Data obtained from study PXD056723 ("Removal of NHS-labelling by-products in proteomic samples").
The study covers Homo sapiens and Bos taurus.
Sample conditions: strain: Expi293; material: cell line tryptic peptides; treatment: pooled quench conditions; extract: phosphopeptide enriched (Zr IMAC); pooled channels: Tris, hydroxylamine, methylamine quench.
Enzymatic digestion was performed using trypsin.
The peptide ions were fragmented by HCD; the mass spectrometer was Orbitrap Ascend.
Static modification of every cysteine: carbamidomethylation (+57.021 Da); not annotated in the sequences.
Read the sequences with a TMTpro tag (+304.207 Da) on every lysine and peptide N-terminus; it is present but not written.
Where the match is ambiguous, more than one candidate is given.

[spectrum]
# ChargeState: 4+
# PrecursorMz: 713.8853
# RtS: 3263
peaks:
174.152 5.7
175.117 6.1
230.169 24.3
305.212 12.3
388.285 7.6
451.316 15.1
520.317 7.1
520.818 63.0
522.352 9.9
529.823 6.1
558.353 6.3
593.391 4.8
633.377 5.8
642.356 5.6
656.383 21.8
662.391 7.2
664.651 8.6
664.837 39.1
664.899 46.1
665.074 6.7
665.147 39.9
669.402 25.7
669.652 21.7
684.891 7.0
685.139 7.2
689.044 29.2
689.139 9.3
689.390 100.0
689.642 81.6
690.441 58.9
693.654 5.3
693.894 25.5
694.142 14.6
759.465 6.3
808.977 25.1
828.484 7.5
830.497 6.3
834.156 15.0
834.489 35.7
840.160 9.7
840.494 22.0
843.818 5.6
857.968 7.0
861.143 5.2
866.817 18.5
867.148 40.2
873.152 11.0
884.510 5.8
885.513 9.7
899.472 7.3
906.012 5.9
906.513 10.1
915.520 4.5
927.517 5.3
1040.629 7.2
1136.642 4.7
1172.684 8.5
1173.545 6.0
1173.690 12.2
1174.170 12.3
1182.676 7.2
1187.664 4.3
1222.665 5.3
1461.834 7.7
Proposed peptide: SKFS(ph)PQKEAS(ph)PAAK
Match confidence: 0.85
Competing matches: S(ph)KFSPQKEAS(ph)PAAK, probability 0.10
The site of the modification is ambiguous.
Mods: phosphorylation on S4 and phosphorylation on S10
Elemental formula: C97[13C]28H208N22[15N]8O39P2
Mass error: -9.5 ppm
Bond coverage: 6 of 13
Organism: Homo sapiens
Labelled peaks for the first candidate:
  689.390 precursor-H3PO4 4+
  689.642 precursor-H3PO4 4+ M+1
  520.818 b4-H3PO4 2+
  690.441 y4
  808.977 y10-H3PO4 2+
  451.316 y1
  305.212 intact tag
  522.352 y2
  1040.629 b4-H3PO4
  857.968 y10 2+
  759.465 y5-H3PO4
  830.497 y6-H3PO4
  633.377 b6-H3PO4 2+
  642.356 b8 3+
  593.391 y3